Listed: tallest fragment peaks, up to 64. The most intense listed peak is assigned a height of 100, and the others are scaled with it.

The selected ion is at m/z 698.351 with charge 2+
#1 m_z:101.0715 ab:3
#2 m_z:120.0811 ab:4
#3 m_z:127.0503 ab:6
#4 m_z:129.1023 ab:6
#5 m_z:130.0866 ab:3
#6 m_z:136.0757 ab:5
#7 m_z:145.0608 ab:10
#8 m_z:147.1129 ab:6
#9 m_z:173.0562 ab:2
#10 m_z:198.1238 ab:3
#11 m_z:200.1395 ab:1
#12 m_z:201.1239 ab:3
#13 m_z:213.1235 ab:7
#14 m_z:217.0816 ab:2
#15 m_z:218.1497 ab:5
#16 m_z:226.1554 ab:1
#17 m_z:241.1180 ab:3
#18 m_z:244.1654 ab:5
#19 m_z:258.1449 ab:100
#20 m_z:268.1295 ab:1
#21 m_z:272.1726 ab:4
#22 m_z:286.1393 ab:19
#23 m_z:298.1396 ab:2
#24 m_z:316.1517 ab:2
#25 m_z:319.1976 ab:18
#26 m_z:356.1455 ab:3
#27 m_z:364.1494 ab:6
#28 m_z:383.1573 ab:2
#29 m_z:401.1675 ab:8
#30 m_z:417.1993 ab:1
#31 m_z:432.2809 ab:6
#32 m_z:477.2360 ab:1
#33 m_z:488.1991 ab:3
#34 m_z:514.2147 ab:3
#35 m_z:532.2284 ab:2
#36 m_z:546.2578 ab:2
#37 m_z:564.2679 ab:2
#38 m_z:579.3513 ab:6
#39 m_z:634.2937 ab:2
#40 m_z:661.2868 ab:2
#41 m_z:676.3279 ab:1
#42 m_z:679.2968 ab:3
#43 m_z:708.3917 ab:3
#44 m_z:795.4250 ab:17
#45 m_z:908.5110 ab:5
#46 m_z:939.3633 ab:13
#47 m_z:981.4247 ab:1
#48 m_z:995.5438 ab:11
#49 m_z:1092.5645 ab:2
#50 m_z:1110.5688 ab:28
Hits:
#1 [Carbamidomethyl]-DLDSLSEFITAK - 60%
#2 D[Carbamidomethyl]LDSLSEFITAK - 25%
Localization is not certain.
Measured neutral mass: 1394.687 Da
Peak annotations, taking the likeliest candidate: 147.11: y1+, 218.15: y2+, 319.20: y3+, 432.28: y4+, 579.35: y5+, 708.39: y6+, 795.43: y7+, 908.51: y8+, 995.54: y9+, 1110.57: y10+, 173.06: b1+, 286.14: b2+, 401.17: b3+, 488.20: b4+, 129.10: y1-H2O+, 130.09: y1-NH3+, 200.14: y2-H2O+, 201.12: y2-NH3+, 1092.56: y10-H2O+, 268.13: b2-H2O+, 383.16: b3-H2O+, 145.06: a1+, 258.14: a2+, 217.08: SE internal, 298.14: LDS-H2O internal, 316.15: LDS internal, 364.15: SEF internal, 417.20: SLSE internal, 477.24: LSEF internal, 120.08: F immonium

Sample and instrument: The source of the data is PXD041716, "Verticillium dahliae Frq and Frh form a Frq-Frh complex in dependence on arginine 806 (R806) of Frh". The sample material stems from Verticillium dahliae JR2. Sample conditions: strain: JR2; material: mycelium; medium: simulated xylem medium; time: 2 days; extract: GFP pull-down eluate. The proteins had been digested by trypsin. The instrument used was Q Exactive HF. Fragments with a clear isotope pattern were recalculated as singly charged ions.